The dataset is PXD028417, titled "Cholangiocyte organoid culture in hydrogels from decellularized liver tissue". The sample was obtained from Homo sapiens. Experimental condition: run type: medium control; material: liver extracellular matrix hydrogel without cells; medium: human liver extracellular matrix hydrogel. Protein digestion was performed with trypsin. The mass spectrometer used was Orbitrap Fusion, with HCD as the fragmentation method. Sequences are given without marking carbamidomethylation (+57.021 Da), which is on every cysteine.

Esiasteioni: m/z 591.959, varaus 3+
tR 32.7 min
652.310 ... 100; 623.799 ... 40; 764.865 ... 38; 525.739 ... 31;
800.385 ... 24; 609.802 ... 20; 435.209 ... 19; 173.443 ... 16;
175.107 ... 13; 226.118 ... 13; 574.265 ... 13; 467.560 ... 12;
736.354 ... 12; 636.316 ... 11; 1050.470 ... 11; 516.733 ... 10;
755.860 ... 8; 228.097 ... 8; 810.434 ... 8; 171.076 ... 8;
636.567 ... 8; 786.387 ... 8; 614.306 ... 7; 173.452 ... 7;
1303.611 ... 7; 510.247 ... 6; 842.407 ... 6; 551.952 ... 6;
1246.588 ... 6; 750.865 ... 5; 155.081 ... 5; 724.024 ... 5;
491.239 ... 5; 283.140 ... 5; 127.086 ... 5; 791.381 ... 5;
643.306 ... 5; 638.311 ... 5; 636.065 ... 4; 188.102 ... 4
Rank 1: HGNRGETGPSGPVGPAGAVG, 90%
Mods: none | Theoretical neutral mass: 1772.8554 Da | Intensity explained: 66% | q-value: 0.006 | Source protein: Collagen alpha-2(I) chain (COL1A2, P08123) | Location: 975-994 | Organism: Homo sapiens | Observed mass: 1772.855 Da | Termini: one end was not made by the enzyme
Interpreted peaks:
652.310 ... 100 b14 2+; 623.799 ... 40 b13 2+; 764.865 ... 38 b17 2+; 525.739 ... 31 b11 2+;
800.385 ... 24 b18 2+; 609.802 ... 20 ?; 435.209 ... 19 ?; 173.443 ... 16 ?;
175.107 ... 13 y2; 226.118 ... 13 int. GPA; 574.265 ... 13 b12 2+; 467.560 ... 12 ?;
736.354 ... 12 b16 2+; 636.316 ... 11 ?; 1050.470 ... 11 b11; 516.733 ... 10 b11-H2O 2+;
755.860 ... 8 b17-H2O 2+; 228.097 ... 8 ?; 810.434 ... 8 ?; 171.076 ... 8 ?;
636.567 ... 8 ?; 786.387 ... 8 ?; 614.306 ... 7 ?; 173.452 ... 7 ?;
1303.611 ... 7 b14; 510.247 ... 6 ?; 842.407 ... 6 ?; 551.952 ... 6 ?;
1246.588 ... 6 b13; 750.865 ... 5 ?; 155.081 ... 5 int. GP; 724.024 ... 5 ?;
491.239 ... 5 ?; 283.140 ... 5 int. GPAG; 127.086 ... 5 int. GP-CO; 791.381 ... 5 b18-H2O 2+;
643.306 ... 5 b14-H2O 2+; 638.311 ... 5 ?; 636.065 ... 4 ?; 188.102 ... 4 ?